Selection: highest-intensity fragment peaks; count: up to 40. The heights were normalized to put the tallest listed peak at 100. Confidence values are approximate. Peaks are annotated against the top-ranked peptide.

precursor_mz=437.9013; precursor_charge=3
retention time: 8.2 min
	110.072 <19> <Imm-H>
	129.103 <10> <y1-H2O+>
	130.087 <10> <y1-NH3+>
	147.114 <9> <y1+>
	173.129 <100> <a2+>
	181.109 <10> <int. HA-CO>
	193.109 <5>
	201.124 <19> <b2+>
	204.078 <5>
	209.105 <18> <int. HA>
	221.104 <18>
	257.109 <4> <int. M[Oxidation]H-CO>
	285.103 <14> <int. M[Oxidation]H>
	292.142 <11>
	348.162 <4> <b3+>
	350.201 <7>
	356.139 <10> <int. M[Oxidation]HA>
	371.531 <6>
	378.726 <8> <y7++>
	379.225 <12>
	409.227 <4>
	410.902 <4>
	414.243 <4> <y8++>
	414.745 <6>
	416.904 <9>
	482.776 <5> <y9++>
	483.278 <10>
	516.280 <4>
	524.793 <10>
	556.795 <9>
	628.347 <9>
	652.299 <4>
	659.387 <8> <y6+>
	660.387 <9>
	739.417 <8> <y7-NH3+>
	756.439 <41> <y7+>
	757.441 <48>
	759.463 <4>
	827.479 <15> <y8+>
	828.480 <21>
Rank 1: SIM[Oxidation]HAPSARPTK (99%)
Mass error: +4.2 ppm
Bond coverage: 6 of 11
Residues whose order the peaks leave open: S1-I2, S7-T11

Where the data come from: The sample was sourced from Saccharomyces cerevisiae. Conditions of this sample: material: mitochondria; genotype: fmp40 deletion; method: Orbitrap Exploris 480, DDA positive mode. Protease for the digest: trypsin. The experiment used HCD for fragmentation.